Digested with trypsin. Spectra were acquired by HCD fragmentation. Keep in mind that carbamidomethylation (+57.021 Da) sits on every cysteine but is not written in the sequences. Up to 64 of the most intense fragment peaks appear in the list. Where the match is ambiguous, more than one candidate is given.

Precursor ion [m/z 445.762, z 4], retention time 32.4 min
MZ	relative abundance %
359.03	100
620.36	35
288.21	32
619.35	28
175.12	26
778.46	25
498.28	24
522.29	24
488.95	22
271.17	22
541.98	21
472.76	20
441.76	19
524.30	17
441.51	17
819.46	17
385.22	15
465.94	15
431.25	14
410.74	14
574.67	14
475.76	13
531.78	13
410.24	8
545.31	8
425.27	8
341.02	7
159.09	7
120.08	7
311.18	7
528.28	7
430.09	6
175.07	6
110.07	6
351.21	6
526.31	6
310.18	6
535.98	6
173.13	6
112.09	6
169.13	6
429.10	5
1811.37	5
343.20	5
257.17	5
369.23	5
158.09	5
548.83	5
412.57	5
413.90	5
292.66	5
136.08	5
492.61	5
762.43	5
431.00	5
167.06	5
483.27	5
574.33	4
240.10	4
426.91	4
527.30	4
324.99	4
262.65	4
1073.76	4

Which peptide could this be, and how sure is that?
RLDRPVVGWRQELR
Estimated confidence: 99%

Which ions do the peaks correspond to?
m/z 112.09: imm R-17
m/z 158.09: y1-17
m/z 159.09: imm W
m/z 175.12: y1
m/z 262.65: b4-17^2
m/z 271.17: b4^2
m/z 288.21: y2
m/z 311.18: b5-17^2
m/z 351.21: y5^2
m/z 369.23: b6^2
m/z 385.22: b3
m/z 413.90: y10^3
m/z 441.51: prec-17^4
m/z 441.76: prec-17^4+i
m/z 465.94: y11^3
m/z 472.76: y7^2
m/z 498.28: b12^3
m/z 522.29: y8^2
m/z 524.30: b4-17
m/z 527.30: y4-18
m/z 528.28: y4-17
m/z 535.98: b13^3
m/z 541.98: y13^3
m/z 545.31: y4
m/z 620.36: y10^2